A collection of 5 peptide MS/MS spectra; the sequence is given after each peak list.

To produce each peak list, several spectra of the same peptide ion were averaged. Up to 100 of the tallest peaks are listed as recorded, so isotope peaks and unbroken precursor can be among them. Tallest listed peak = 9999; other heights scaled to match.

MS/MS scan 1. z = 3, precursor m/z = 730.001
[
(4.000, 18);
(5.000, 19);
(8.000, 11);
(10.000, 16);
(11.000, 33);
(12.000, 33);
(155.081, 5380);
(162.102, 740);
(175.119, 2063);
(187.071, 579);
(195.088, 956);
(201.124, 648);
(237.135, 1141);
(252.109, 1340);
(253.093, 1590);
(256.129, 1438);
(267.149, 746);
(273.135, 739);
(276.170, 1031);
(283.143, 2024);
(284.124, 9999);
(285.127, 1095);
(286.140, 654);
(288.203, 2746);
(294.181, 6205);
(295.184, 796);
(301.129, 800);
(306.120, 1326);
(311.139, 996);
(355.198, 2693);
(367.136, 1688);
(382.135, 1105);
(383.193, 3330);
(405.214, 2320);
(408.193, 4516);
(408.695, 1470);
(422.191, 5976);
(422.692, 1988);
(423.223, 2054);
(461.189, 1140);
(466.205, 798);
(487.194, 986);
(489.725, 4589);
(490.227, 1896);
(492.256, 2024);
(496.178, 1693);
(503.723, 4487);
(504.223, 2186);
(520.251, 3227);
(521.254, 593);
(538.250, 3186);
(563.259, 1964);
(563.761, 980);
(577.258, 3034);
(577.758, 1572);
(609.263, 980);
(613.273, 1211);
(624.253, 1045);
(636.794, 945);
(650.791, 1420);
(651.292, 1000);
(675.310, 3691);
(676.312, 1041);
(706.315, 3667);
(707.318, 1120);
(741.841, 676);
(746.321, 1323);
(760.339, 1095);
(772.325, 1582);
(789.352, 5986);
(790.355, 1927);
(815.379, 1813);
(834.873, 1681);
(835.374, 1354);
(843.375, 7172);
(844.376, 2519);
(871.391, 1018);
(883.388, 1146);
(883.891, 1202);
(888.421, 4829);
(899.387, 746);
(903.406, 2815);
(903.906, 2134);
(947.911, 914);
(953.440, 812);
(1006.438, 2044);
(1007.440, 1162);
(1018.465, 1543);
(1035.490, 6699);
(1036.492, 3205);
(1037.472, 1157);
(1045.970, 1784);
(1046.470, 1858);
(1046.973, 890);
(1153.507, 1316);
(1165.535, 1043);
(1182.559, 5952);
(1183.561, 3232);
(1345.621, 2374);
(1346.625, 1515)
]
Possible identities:
- PGEVHGEHYFFVNHDEFK [secure, 99%]
Ion assignments: 284.124 is b3, 843.375 is b8, 1035.490 is y8, 294.181 is y2, 789.352 is y6, 422.191 is b8^2, 1182.559 is y9, 155.081 is b2, 888.421 is y7, 503.723 is b9^2, 675.310 is y5, 706.315 is b7, 383.193 is b4, 1183.561 is y9+i, 520.251 is b5, 1036.492 is y8+i, 538.250 is y4, 903.406 is y14^2, 355.198 is a4, 844.376 is b8+i, 1345.621 is y10, 405.214 is y3-H2O, 504.223 is b9^2+i, 903.906 is y14^2+i, 423.223 is y3, 1006.438 is b9, 283.143 is YF-CO internal, 492.256 is a5, 422.692 is b8^2+i, 790.355 is y6+i, 1046.470 is y17^2+i, 815.379 is a8, 1045.970 is y17^2, 496.178 is NHDE internal, 367.136 is NHD internal, 834.873 is y13^2, 253.093 is HD internal, 772.325 is y6-NH3, 1018.465 is y8-NH3, 1346.625 is y10+i, 256.129 is a3, 650.791 is b11^2, 835.374 is y13^2+i, 252.109 is NH internal, 1153.507 is b10, 883.891 is b15^2+i, 1007.440 is b9+i, 883.388 is b15^2, 237.135 is VH internal, 461.189 is HGEH internal, 707.318 is b7+i, 382.135 is HDE internal, 285.127 is b3+i, 1165.535 is y9-NH3, 676.312 is y5+i, 276.170 is y2-H2O, 871.391 is y7-NH3, 651.292 is b11^2+i, 311.139 is YF internal, 487.194 is GEHY internal, 195.088 is HG internal, 947.911 is b16^2, 1046.973 is y17^2+2i, 301.129 is HY internal, 466.205 is VNHD internal, 295.184 is y2+i, 273.135 is HY-CO internal, 741.841 is y11^2, 286.140 is GEV internal, 521.254 is b5+i, 187.071 is GE internal

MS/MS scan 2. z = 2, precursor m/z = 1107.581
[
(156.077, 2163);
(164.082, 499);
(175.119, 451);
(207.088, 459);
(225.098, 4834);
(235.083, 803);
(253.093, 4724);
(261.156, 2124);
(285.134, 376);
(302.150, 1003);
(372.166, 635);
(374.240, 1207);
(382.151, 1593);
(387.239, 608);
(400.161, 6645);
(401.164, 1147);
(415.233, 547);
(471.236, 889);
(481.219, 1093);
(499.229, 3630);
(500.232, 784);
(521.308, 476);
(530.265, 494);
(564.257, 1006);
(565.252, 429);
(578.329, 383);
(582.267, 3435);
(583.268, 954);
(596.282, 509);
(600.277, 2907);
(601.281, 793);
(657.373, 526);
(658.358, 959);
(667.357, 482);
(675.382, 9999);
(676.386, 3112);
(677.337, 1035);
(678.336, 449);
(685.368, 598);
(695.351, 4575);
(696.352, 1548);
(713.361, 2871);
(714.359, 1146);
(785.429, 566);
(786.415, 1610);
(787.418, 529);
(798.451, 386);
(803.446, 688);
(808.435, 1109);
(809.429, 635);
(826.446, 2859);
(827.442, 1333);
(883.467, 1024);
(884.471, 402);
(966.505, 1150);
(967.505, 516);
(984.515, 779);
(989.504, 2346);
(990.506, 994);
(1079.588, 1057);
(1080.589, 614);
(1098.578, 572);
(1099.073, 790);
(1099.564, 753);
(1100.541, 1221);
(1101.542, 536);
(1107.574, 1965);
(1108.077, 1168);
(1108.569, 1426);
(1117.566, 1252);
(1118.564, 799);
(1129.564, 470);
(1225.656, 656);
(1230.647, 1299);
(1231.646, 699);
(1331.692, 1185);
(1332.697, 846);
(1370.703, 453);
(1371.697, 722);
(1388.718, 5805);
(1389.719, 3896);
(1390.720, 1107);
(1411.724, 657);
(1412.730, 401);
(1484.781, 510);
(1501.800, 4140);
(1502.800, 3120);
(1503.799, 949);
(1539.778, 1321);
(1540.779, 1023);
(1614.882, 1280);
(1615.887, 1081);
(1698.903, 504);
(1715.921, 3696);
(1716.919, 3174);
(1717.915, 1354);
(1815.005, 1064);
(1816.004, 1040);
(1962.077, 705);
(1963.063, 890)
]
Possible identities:
- N[+0.9840]HFVTILGTIQGEQPGFINK [secure, 99%]
Ion assignments: 675.382 is y6, 400.161 is b3, 1388.718 is y13, 225.098 is a2, 253.093 is b2, 695.351 is b6-H2O, 1501.800 is y14, 1389.719 is y13+i, 1715.921 is y16, 499.229 is b4, 582.267 is b5-H2O, 1716.919 is y16+i, 1502.800 is y14+i, 676.386 is y6+i, 600.277 is b5, 713.361 is b6, 826.446 is b7, 989.504 is y9, 261.156 is y2, 1107.574 is p^2, 786.415 is y7-NH3, 382.151 is b3-H2O, 696.352 is b6-H2O+i, 1108.569 is p^2+2i, 1717.915 is y16+2i, 827.442 is b7+i, 1539.778 is b14, 1230.647 is y11, 1614.882 is y15, 1117.566 is y10, 1100.541 is y10-NH3, 374.240 is y3, 1331.692 is y12, 1108.077 is p^2+i, 966.505 is b9-H2O, 401.164 is b3+i, 714.359 is b6+i, 808.435 is b7-H2O, 1390.720 is y13+2i, 481.219 is b4-H2O, 1615.887 is y15+i, 1815.005 is y17, 1079.588 is b10-H2O, 1816.004 is y17+i, 883.467 is b8, 1540.779 is b14+i, 302.150 is PGF internal, 990.506 is y9+i, 658.358 is y6-NH3, 583.268 is b5-H2O+i, 1503.799 is y14+2i, 1963.063 is y18+i, 471.236 is a4, 1332.697 is y12+i, 235.083 is b2-H2O, 1118.564 is y10+i, 601.281 is b5+i, 1099.073 is p-H2O^2+i, 500.232 is b4+i, 984.515 is b9, 1099.564 is p-H2O^2+2i, 1371.697 is y13-NH3, 1962.077 is y18, 1231.646 is y11+i, 803.446 is y7, 1411.724 is b13, 1225.656 is b11, 372.166 is a3, 809.429 is b7-H2O+i, 1080.589 is b10-H2O+i, 685.368 is a6, 1098.578 is p-H2O^2, 415.233 is PGFI internal, 1101.542 is y10-NH3+i, 787.418 is y7-NH3+i, 967.505 is b9-H2O+i, 1484.781 is y14-NH3, 1698.903 is y16-NH3, 521.308 is y4, 1370.703 is y13-H2O, 884.471 is b8+i, 1412.730 is b13+i, 798.451 is a7, 578.329 is y5, 285.134 is HF internal

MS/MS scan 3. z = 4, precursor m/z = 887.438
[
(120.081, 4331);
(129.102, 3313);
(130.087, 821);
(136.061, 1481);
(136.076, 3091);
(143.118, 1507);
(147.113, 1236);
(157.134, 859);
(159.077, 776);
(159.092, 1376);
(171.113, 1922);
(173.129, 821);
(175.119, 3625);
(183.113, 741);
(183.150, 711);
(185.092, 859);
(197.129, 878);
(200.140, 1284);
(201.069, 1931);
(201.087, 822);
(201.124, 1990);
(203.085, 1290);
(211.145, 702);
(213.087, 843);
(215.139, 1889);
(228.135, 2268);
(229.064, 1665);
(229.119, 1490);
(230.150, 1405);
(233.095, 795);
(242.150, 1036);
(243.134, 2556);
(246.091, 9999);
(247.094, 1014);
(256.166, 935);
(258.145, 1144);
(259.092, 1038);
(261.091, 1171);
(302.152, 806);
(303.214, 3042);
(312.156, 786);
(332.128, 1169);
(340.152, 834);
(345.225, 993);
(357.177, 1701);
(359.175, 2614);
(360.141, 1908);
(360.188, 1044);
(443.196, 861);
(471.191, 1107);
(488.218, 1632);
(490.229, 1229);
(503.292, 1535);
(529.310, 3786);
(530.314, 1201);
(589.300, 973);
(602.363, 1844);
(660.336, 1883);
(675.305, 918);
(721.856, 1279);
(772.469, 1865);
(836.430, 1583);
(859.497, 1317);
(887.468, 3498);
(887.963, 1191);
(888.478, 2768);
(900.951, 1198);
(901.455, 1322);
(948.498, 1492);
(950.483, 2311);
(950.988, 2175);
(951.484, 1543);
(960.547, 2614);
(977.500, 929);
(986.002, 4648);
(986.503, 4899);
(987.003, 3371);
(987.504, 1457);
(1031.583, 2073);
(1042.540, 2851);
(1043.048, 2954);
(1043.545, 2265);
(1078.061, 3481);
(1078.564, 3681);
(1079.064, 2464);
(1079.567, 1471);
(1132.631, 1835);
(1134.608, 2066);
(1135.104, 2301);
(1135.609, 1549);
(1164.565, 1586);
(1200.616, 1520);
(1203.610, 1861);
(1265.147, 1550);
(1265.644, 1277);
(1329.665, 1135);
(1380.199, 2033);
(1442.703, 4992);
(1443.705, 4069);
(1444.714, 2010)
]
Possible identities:
- MNLEMAVTEEMLAIAVETKPHFC[+57.0215]C[+57.0215]LVPEKR [probable, 90%]
Ion assignments: 246.091 is b2, 1442.703 is y11, 986.503 is y16^2+i, 986.002 is y16^2, 120.081 is F immonium, 1443.705 is y11+i, 529.310 is y4, 1078.564 is y18^2+i, 175.119 is y1, 1078.061 is y18^2, 987.003 is y16^2+2i, 303.214 is y2, 1043.048 is y17^2+i, 1042.540 is y17^2, 359.175 is b3, 1079.064 is y18^2+2i, 950.483 is y15^2, 1135.104 is y19^2+i, 1043.545 is y17^2+2i, 950.988 is y15^2+i, 1134.608 is y19^2, 1444.714 is y11+2i, 360.141 is TEE internal, 357.177 is NLE internal, 229.064 is b2-NH3, 488.218 is b4, 836.430 is y13^2, 1135.609 is y19^2+2i, 951.484 is y15^2+2i, 1079.567 is y18^2+3i, 987.504 is y16^2+3i, 901.455 is y14^2+i, 721.856 is y11^2, 530.314 is y4+i, 900.951 is y14^2, 332.128 is EMA internal, 471.191 is b4-NH3, 247.094 is b2+i, 256.166 is AIA internal, 302.152 is MAV internal

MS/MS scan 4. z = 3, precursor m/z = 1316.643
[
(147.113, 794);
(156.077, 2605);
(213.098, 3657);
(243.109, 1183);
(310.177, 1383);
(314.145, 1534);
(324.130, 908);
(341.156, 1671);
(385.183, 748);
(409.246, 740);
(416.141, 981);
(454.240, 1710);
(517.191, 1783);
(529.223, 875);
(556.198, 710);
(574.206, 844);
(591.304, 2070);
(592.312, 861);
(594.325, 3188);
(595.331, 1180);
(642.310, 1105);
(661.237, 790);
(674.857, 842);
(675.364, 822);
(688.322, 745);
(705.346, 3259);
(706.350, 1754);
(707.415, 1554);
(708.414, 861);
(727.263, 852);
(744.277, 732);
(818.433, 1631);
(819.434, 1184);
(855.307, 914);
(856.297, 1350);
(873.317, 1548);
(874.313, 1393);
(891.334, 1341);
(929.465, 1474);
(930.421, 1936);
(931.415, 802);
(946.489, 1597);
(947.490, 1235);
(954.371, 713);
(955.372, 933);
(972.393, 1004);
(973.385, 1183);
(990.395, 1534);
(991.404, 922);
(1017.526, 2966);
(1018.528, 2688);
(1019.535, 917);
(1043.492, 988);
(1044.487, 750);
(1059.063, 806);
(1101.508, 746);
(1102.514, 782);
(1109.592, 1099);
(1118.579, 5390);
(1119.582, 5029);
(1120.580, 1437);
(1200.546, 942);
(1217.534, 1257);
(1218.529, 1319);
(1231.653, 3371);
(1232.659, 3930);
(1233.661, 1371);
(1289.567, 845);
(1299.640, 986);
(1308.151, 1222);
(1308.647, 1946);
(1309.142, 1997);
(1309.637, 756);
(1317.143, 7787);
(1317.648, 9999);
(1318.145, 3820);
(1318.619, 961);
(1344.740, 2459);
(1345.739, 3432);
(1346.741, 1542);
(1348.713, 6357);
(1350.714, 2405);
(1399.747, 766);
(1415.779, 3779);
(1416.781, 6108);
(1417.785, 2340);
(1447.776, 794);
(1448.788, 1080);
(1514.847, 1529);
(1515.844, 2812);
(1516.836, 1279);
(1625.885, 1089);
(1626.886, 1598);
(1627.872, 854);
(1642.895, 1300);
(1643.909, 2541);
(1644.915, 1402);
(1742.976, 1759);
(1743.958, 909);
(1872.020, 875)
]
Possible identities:
- NQAAAM[+15.9949]GGNVIYGISSPSQGM[+15.9949]LSSFVPTDSQIIGQVYK [probable, 90%]
Ion assignments: 1348.713 is y12, 594.325 is y5, 930.421 is b10, 707.415 is y6, 314.145 is b3, 310.177 is y2, 243.109 is b2, 595.331 is y5+i, 1448.788 is y13+i, 1043.492 is b11, 708.414 is y6+i, 674.857 is y12^2, 675.364 is y12^2+i, 931.415 is b10+i, 147.113 is y1, 1447.776 is y13, 1044.487 is b11+i, 385.183 is b4, 409.246 is y3

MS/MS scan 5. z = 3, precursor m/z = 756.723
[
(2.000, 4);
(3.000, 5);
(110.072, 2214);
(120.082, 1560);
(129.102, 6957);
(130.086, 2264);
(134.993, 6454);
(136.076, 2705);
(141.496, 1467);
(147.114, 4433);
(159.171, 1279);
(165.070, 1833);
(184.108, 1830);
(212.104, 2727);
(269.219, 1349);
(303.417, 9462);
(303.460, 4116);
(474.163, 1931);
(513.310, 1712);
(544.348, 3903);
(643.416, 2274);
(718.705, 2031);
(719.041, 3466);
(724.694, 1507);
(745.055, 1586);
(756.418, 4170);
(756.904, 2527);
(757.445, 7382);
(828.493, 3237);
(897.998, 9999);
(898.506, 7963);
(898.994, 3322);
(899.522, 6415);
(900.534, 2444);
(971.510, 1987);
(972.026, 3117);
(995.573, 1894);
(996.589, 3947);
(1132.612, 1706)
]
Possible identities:
- NPDM[+15.9949]PADELEKLANAVGIGAVK [probable, 90%]
Ion assignments: 897.998 is y18^2, 898.506 is y18^2+i, 129.102 is y1-H2O, 899.522 is y10, 147.114 is y1, 544.348 is y6, 719.041 is y21^3+i, 898.994 is y18^2+2i, 828.493 is y9, 972.026 is y19^2+i, 212.104 is b2, 900.534 is y10+i, 643.416 is y7, 130.086 is y1-NH3, 718.705 is y21^3, 971.510 is y19^2, 474.163 is b4, 995.573 is y11-NH3, 184.108 is a2

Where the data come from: Source species: Escherichia coli. Fragmented by HCD.